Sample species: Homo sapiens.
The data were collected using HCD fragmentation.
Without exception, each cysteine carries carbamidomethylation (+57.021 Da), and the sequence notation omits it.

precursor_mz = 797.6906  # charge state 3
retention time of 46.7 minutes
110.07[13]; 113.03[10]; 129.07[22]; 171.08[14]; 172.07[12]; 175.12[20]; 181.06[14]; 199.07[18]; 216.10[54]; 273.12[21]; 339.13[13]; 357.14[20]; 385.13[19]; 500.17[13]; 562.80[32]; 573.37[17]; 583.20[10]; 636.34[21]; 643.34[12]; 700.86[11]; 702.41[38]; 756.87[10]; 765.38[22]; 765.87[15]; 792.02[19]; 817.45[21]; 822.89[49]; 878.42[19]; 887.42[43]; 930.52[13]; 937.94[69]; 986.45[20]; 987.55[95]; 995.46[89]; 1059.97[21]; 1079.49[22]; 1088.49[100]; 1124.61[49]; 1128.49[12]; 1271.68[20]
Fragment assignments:
ion	m/z
imm H	110.07
int NG	172.07
y1+	175.12
b2-NH3+	199.07
b2+	216.10
b3+	273.12
b4-NH3+	385.13
b5-NH3+	500.17
y10++	562.80
y5+	573.37
y11++	636.34
y12++	700.86
y6+	702.41
y13-NH3++	756.87
y13++	765.38
parent-NH3+++	792.02
y7+	817.45
y14++	822.89
y15-H2O++	878.42
y15++	887.42
y8+	930.52
y16++	937.94
y17-H2O++	986.45
y9+	987.55
y17++	995.46
y18++	1059.97
y19-H2O++	1079.49
y19++	1088.49
y10+	1124.61
y11+	1271.68
Interpretation: TNGEDTEDEEFHGLDEATLLR
Estimated probability: 0.99
Formula: C99H151N27O42
Precursor error: -0.4 ppm
Measured neutral mass: 2390.050 Da